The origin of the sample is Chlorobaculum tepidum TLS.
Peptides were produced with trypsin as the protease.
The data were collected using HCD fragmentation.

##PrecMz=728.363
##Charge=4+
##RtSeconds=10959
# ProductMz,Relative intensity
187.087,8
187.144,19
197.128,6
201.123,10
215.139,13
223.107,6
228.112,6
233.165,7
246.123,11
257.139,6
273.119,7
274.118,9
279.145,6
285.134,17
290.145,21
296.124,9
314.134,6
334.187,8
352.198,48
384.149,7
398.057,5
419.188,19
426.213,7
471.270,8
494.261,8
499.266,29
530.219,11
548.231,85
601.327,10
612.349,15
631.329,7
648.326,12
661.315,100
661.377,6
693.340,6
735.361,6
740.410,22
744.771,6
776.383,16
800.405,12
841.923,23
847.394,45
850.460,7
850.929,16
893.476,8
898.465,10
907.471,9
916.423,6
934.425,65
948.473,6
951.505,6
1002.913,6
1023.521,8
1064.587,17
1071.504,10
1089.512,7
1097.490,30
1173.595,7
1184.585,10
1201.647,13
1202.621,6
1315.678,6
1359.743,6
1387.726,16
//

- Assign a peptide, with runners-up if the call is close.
  TIHFIGAPNLHWPDTIYSWLEEDR (confidence 0.99)

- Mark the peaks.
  [(187.144, "a2"), (197.128, "b2-H2O"), (215.139, "b2"), (246.123, "SW-CO internal"), (257.139, "HF-CO internal"), (273.119, "y2-NH3"), (274.118, "SW internal"), (285.134, "HF internal"), (290.145, "y2"), (296.124, "PDT-H2O internal"), (314.134, "PDT internal"), (334.187, "b3-H2O"), (352.198, "b3"), (419.188, "y3"), (471.270, "a4"), (499.266, "b4"), (530.219, "y4-H2O"), (548.231, "y4"), (601.327, "b11^2"), (612.349, "b5"), (648.326, "PNLHW internal"), (661.315, "y5"), (740.410, "b7"), (800.405, "b14^2"), (841.923, "b15-H2O^2"), (847.394, "y6"), (850.929, "b15^2"), (898.465, "b16-H2O^2"), (907.471, "b16^2"), (916.423, "y7-H2O"), (934.425, "y7"), (951.505, "b9"), (1023.521, "b18-H2O^2"), (1064.587, "b10"), (1097.490, "y8"), (1173.595, "b20-NH3^2"), (1201.647, "b11"), (1387.726, "b12")]

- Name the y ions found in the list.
  y2, y3, y4, y5, y6, y7 and y8.